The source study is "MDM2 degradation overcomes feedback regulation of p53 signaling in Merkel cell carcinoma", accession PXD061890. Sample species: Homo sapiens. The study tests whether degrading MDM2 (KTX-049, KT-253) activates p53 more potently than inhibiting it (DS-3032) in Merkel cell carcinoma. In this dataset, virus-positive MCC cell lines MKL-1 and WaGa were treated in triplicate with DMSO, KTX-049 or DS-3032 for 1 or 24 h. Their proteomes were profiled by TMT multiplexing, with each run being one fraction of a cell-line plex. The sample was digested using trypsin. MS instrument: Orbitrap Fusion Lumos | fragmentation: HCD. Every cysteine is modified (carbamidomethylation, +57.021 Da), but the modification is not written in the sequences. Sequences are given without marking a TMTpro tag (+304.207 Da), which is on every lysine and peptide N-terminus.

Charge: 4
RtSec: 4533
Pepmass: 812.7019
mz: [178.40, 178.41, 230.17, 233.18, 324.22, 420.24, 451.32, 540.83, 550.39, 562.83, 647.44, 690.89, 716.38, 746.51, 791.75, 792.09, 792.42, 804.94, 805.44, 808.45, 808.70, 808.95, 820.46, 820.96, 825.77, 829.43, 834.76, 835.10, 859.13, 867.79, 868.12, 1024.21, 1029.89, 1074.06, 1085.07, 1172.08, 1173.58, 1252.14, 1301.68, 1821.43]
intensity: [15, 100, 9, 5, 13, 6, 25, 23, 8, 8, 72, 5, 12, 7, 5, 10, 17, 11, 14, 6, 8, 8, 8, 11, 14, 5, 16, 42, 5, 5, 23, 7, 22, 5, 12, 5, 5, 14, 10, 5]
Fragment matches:
- y3, 647.44
- y1, 451.32
- b4^2, 540.83
- b9^2 isotope, 805.44
- y3^2, 324.22
- b9^2, 804.94
- y12^2 isotope, 820.96
- parent-17^4 2nd isotope, 808.95
- y2, 550.39
- y12^2, 820.46
- parent-17^4 isotope, 808.70
- y4, 746.51
- b1, 420.24
- parent-17^4, 808.45
- b7^2, 690.89
ID: DKLDGNELDLSLSDLNEVPVK with a sodium ion in place of a proton (+21.982 Da); the site is not settled
Match confidence: 40%